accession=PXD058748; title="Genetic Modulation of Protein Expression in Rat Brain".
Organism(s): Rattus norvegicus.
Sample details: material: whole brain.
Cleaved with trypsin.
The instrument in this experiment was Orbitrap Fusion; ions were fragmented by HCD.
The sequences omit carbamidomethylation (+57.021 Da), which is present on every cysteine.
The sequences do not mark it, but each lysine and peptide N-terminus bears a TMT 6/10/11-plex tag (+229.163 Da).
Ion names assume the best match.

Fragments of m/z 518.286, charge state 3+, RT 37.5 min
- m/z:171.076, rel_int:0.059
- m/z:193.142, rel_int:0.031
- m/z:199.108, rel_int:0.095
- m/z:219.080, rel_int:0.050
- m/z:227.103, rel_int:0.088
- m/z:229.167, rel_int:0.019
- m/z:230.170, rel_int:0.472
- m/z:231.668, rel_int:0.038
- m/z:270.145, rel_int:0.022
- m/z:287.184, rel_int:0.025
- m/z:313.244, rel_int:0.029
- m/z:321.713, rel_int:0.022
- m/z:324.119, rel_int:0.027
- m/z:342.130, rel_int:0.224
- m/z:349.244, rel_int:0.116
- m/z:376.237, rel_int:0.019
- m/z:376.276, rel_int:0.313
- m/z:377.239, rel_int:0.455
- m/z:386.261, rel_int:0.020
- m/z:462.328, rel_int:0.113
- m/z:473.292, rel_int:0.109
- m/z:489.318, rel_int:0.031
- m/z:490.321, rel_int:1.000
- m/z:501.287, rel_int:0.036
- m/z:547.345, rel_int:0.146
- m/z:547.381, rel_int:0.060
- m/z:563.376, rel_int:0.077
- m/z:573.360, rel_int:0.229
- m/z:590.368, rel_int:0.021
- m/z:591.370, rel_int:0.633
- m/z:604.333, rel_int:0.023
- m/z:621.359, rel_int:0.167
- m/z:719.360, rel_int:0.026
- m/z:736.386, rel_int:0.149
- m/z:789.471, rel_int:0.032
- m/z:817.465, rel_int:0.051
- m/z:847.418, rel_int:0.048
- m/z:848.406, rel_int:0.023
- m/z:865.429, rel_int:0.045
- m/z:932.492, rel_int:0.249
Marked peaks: 490.321 (b2+), 591.370 (b3+), 230.170 (tag ion), 377.239 (b1+), 376.276 (y1+), 932.492 (b6+), 573.360 (b3-H2O+), 342.130 (internal PED), 621.359 (y3+), 736.386 (y4+), 349.244 (a1+), 462.328 (a2+), 473.292 (y2-NH3+), 199.108 (internal TP), 227.103 (internal PE), 563.376 (a3+), 817.465 (b5+), 847.418 (y5-H2O+), 865.429 (y5+), 789.471 (a5+), 324.119 (internal PED-H2O), 719.360 (y4-NH3+), 848.406 (y5-NH3+), 604.333 (y3-NH3+)
Rank 1: FITPEDMNK (confident)
Modified residues: only the fixed ones
Formula: C64[13C]8H115N13[15N]2O20S
Monoisotopic mass: 1551.8373 Da
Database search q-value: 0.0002
Protein's organism: Rattus norvegicus
Residues the ladder does not order: M7-N8